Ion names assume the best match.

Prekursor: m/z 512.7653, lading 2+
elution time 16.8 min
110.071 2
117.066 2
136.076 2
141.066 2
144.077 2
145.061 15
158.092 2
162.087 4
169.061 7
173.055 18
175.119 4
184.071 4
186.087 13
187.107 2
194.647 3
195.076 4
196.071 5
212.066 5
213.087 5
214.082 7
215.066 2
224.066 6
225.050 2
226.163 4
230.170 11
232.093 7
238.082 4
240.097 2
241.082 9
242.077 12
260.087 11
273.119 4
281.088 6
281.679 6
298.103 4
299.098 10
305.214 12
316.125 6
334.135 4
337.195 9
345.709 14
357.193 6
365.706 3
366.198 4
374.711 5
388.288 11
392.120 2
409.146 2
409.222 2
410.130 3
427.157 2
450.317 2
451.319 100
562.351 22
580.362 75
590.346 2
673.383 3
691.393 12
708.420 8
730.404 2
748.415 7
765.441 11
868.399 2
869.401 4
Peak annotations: 451.319: y1 +K[TMTpro], 580.362: y2 +E, 708.420: y3 +Q, 765.441: y4 +G, 173.055: b2 +DG, 260.087: b3 +S, 562.351: y2-H2O, 691.393: y3-NH3, 748.415: y4-NH3, 374.711: y4-NH3++, 242.077: b3-H2O, 299.098: b4-H2O, 427.157: b5-H2O, 145.061: a2, 232.093: a3, 158.092: GQ-CO internal, 186.087: GQ internal, 273.119: SGQ internal, 305.214: cleaved tag
Interpretation: DGSGQEK[TMTpro]
How sure: confident, 98%
Runners-up: none
PTMs: a TMTpro tag on K7; Calculated monoisotopic mass: 1023.5157 Da; Precursor mass error: +0.3 ppm; Matched intensity: 64%; Bonds covered: 5 of 6; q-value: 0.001; Protein match: Ras-related protein R-Ras2 (Rras2, P62071); Residues: 8-14; Protein's organism: Mus musculus

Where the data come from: Species: Mus musculus. Recorded for this sample: material: chondrocytes; extract: total protein (unenriched); fraction: 04. enzyme=trypsin. Data acquired on Orbitrap Fusion Lumos.